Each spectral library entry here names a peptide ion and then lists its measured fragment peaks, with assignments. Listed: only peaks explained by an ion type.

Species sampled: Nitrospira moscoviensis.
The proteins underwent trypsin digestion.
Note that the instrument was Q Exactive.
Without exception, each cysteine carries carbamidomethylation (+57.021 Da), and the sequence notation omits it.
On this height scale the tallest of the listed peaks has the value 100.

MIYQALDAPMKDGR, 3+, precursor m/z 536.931
	136.08[76.8] <imm Y>
	157.13[12.7] <AL-CO internal>
	175.12[6.7] <y_1>
	185.13[5.9] <AL internal>
	200.10[5.5] <QA internal>
	217.14[100.0] <a_2>
	229.12[3.2] <LD internal>
	232.14[46.6] <y_2>
	245.13[16.7] <b_2>
	292.13[29.7] <YQ internal>
	300.15[8.9] <ALD internal>
	313.19[3.3] <QAL internal>
	347.17[6.0] <y_3>
	352.18[16.8] <y_6 2+>
	363.16[15.9] <YQA internal>
	387.70[12.9] <y_7 2+>
	445.21[4.4] <y_8 2+>
	475.26[5.1] <y_4>
	501.75[4.6] <y_9 2+>
	592.29[4.4] <y_11-H2O 2+>
	592.79[8.3] <y_11-NH3 2+>
	601.30[2.7] <y_11 2+>
	606.30[6.6] <y_5>
	703.35[33.5] <y_6>
	774.39[29.4] <y_7>
	889.41[22.5] <y_8>
	1002.50[10.7] <y_9>
	1073.53[22.9] <y_10>
P(correct): 0.99

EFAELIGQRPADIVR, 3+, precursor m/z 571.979
	120.08[54.2] <imm F>
	158.09[8.0] <y_1-NH3>
	173.09[7.6] <AE-CO internal>
	175.12[62.4] <y_1>
	191.12[5.9] <FA-CO internal>
	199.18[29.0] <LI-CO internal>
	201.09[58.0] <AE internal>
	215.14[7.7] <EL-CO internal>
	219.11[5.0] <FA internal>
	227.17[10.2] <LI internal>
	243.13[7.5] <EL internal>
	249.12[73.3] <a_2>
	257.16[5.0] <y_2-NH3>
	259.11[11.7] <b_2-H2O>
	277.12[10.4] <b_2>
	314.17[10.7] <AEL internal>
	330.14[25.5] <b_3-H2O>
	342.19[5.6] <GQR internal>
	348.15[7.2] <b_3>
	387.27[54.9] <y_3>
	455.27[7.7] <IGQR internal>
	459.18[16.1] <b_4-H2O>
	506.29[100.0] <y_9 2+>
	554.32[5.8] <y_10-NH3 2+>
	562.83[72.5] <y_10 2+>
	619.37[76.7] <y_11 2+>
	670.38[31.2] <y_6>
	674.89[10.1] <y_12-H2O 2+>
	675.38[10.4] <y_12-NH3 2+>
	683.89[37.6] <y_12 2+>
	710.90[3.8] <y_13-NH3 2+>
	719.41[65.7] <y_13 2+>
	809.46[6.2] <y_7-NH3>
	994.53[12.9] <y_9-NH3>
P(correct): 0.99

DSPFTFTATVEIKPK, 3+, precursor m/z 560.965
	120.08[86.8] <imm F>
	129.10[100.0] <y_1-H2O>
	130.09[10.9] <y_1-NH3>
	147.11[23.1] <y_1>
	175.07[76.2] <a_2>
	203.07[26.5] <b_2>
	226.15[24.6] <y_2-H2O>
	244.16[73.9] <y_2>
	298.69[11.4] <y_5-H2O 2+>
	328.16[17.6] <PFT-H2O internal>
	330.16[17.4] <TVE internal>
	346.17[18.8] <PFT internal>
	372.26[26.3] <y_3>
	485.34[25.6] <y_4>
	596.38[22.6] <y_5-H2O>
	614.39[51.0] <y_5>
	713.45[21.2] <y_6>
	814.50[16.4] <y_7>
	885.53[13.2] <y_8>
	986.58[13.2] <y_9>
P(correct): 0.99